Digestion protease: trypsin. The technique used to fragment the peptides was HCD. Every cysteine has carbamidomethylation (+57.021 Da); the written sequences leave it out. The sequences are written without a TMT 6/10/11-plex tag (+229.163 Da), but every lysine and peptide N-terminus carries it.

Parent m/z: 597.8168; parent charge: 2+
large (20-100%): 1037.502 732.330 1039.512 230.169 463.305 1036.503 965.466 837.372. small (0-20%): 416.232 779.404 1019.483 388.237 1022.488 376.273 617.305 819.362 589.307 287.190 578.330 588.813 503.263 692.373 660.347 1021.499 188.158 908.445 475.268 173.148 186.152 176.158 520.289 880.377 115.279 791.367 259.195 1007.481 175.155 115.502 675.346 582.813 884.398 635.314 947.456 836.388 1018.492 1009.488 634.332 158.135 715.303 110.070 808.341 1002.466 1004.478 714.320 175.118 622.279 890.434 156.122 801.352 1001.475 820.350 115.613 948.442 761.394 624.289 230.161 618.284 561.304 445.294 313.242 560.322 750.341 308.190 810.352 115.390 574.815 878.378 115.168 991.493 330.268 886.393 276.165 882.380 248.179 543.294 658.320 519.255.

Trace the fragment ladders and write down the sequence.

From precursor m/z 597.8168 and charge 2+, the neutral mass comes to 1193.619 Da.

y series, C-terminal end first, starting from the mass of water plus a proton (19.018):
y1 376.273: +357.255 = K(+229.16)
y2 463.305: +87.032 = S
y3 578.330: +115.025 = D
y4 692.373: +114.043 = N
y5 779.404: +87.031 = S
y6 908.445: +129.041 = E
What is left from the last y ion to MH+: 286.18 = G with the terminal +229.16

b ladder (N-terminus first), start = proton (1.007):
b1 287.190: +286.183 = G with the terminal +229.16
b2 416.232: +129.042 = E
b3 503.263: +87.031 = S
b4 617.305: +114.042 = N
b5 732.330: +115.025 = D
b6 819.362: +87.032 = S
From: last b ion; to: whole peptide (MH+ - H2O); difference: 357.25 = K(+229.16)

Peptide matched to the spectrum: GESNDSK, computed mass 1193.629 Da.

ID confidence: 0.99
Fragment matches: 732.330 [b5] | 230.169 [tag ion] | 463.305 [y2] | 416.232 [b2] | 779.404 [y5] | 388.237 [a2] | 376.273 [y1] | 617.305 [b4] | 819.362 [b6] | 589.307 [precursor-NH3²⁺] | 287.190 [b1] | 578.330 [y3] | 588.813 [precursor-H2O²⁺] | 503.263 [b3] | 692.373 [y4] | 908.445 [y6] | 475.268 [a3] | 791.367 [a6] | 259.195 [a1] | 675.346 [y4-NH3] | 715.303 [b5-NH3] | 714.320 [b5-H2O] | 890.434 [y6-H2O] | 801.352 [b6-H2O] | 761.394 [y5-H2O] | 561.304 [y3-NH3] | 445.294 [y2-H2O] | 560.322 [y3-H2O]